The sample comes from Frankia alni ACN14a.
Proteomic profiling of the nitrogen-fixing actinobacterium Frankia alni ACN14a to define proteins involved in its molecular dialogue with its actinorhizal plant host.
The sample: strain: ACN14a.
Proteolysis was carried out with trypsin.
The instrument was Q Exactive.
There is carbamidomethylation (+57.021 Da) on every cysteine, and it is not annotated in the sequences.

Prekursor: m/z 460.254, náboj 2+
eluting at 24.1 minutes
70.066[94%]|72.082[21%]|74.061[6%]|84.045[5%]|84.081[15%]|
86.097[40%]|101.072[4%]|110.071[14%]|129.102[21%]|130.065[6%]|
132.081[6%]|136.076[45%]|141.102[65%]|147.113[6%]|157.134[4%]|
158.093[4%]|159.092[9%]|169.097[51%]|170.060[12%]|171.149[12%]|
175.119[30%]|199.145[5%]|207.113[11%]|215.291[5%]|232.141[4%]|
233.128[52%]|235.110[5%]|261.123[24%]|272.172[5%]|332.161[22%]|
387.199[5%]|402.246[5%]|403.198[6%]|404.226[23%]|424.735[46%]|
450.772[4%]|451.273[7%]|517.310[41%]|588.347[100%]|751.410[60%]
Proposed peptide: APYALTQR - 0.99
Mods: none | Calculated mass: 918.4923 Da | Explained intensity: 82% | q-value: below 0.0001 | Source protein: Short-chain type dehydrogenase/reductase (FRAAL6245, Q0RCF7) | Protein positions: 128-135 | Species: Frankia alni | Neutral mass: 918.493 Da | Residues the ladder does not order: T6-Q7
Annotated peaks:
588.347 → y(5)
70.066 → immonium P
141.102 → a(2)
751.410 → y(6)
233.128 → int PY-CO
169.097 → b(2)
424.735 → y(7)^2+
136.076 → immonium Y
517.310 → y(4)
86.097 → immonium L/I
175.119 → y(1)
261.123 → int PY
404.226 → y(3)
332.161 → b(3)
207.113 → int YA-CO
403.198 → b(4)
74.061 → immonium T
235.110 → int YA
84.045 → immonium Q-NH3
387.199 → y(3)-NH3
101.072 → immonium Q
158.093 → y(1)-NH3